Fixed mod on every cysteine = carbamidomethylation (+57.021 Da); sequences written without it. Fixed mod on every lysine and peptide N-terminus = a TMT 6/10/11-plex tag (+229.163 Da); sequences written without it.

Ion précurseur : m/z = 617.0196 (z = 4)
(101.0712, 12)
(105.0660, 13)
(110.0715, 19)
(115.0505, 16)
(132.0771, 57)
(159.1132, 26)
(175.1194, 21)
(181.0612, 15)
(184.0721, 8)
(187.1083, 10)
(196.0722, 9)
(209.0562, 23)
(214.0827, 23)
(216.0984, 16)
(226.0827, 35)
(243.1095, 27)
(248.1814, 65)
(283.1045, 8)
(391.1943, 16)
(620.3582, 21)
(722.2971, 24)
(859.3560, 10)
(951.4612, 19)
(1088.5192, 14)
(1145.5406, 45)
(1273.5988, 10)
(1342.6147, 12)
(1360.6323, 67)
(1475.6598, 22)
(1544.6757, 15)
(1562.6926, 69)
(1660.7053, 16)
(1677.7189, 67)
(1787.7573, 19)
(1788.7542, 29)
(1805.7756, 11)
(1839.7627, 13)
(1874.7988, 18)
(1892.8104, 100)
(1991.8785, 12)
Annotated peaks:
y1 175.1194
y3 391.1943
y6 722.2971
y7 859.3560
immonium Q 101.0712
immonium H 110.0715
Plausible peptides:
1) NQGSSVSQDSDSQGHSEDSER [0.60]
Precursor neutral mass: 2464.049 Da

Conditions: Species of origin: Homo sapiens. Recorded for this sample: material: esophageal biopsy; multiplexed: Barrett's esophagus, paired adjacent normal and non-Barrett's control biopsies. The proteins underwent trypsin digestion. Tandem mass spectra were obtained on Q Exactive HF-X. These are deconvoluted peaks, so an ion of higher charge, the precursor included, can appear at its 1+ m/z.